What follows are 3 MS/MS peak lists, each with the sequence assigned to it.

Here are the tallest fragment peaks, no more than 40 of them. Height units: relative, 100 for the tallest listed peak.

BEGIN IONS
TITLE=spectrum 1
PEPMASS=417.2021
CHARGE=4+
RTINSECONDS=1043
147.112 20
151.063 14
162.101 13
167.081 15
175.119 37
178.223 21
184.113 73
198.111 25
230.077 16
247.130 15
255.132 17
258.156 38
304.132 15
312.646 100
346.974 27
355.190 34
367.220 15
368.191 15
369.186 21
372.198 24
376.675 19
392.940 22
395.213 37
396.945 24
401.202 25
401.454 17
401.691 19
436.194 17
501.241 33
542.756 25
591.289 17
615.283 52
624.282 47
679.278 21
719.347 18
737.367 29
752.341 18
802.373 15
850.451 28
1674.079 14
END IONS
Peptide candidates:
1. RTHNDIIHNENM[Oxidation]R	very strong
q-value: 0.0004
Precursor neutral mass: 1664.779 Da
Explained peaks: y1 (175.119), b3++ (198.111), int(ND) (230.077), b4++ (255.132), b2 (258.156), b5-NH3++ (304.132), b5++ (312.646), a3 (367.220), b6++ (369.186), y3-CH4SO (372.198), b3 (395.213), p-CH4SO++++ (401.202), p-CH4SO++++ iso1 (401.454), y3 (436.194), y4-CH4SO (501.241), y5-CH4SO (615.283), b5 (624.282), y5 (679.278), b6 (737.367), y6-CH4SO (752.341), b7 (850.451)

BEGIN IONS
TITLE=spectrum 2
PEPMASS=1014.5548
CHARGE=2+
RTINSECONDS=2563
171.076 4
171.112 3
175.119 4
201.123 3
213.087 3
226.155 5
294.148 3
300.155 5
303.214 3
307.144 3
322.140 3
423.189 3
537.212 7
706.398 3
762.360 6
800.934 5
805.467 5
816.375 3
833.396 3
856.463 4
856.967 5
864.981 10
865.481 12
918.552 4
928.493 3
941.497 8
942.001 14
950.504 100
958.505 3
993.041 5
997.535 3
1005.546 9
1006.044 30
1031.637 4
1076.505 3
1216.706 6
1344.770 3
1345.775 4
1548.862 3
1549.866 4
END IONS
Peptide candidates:
1. LGEYGFQNALIVRYTRK	strong
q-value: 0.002
Precursor neutral mass: 2027.095 Da
Explained peaks: b2 (171.112), b3 (300.155), y2 (303.214), y5-NH3 (706.398), y6-NH3 (805.467), y14-NH3++ (856.463), y14-NH3++ iso1 (856.967), y14++ (864.981), y14++ iso1 (865.481), y7-NH3 (918.552), b16++ (941.497), b16++ iso1 (942.001), p-H2O++ (1005.546), p-NH3++ (1006.044), y8-NH3 (1031.637), b10-NH3 (1076.505), y10-NH3 (1216.706), y11-NH3 (1344.770), y11-NH3 iso1 (1345.775), y13-NH3 (1548.862), y13-NH3 iso1 (1549.866)

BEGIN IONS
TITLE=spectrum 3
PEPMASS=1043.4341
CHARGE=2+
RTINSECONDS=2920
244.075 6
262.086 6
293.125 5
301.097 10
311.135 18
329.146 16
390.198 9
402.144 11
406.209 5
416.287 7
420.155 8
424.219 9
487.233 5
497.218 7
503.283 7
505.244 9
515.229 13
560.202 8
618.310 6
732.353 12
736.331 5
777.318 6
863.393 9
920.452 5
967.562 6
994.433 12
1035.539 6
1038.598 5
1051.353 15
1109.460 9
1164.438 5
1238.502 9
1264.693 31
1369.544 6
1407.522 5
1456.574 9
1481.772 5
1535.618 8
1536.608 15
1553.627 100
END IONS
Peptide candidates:
1. GTC[Carbamidomethyl]TLPSMEDMMNDINEK	very strong
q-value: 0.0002
Precursor neutral mass: 2084.854 Da
Explained peaks: int(TC[Carbamidomethyl]-H2O) (244.075), int(TC[Carbamidomethyl]) (262.086), b3-H2O (301.097), y3 (390.198), b4-H2O (402.144), b4 (420.155), y4 (503.283), b5-H2O (515.229), int(PSMED) (560.202), y5 (618.310), y6 (732.353), y13++ (777.318), y7 (863.393), y8 (994.433), y9 (1109.460), y10 (1238.502), y11 (1369.544), y12 (1456.574), y13-H2O (1535.618), y13-NH3 (1536.608), y13 (1553.627)

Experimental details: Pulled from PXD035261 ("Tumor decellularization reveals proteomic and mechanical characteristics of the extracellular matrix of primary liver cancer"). Sample organism: Homo sapiens. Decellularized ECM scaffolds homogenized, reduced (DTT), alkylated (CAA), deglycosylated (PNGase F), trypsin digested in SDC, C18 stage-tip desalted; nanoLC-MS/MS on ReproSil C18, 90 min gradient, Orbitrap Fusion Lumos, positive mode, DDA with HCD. Proteins were proteolysed with trypsin. Spectra were recorded on Orbitrap Fusion Lumos using HCD fragmentation.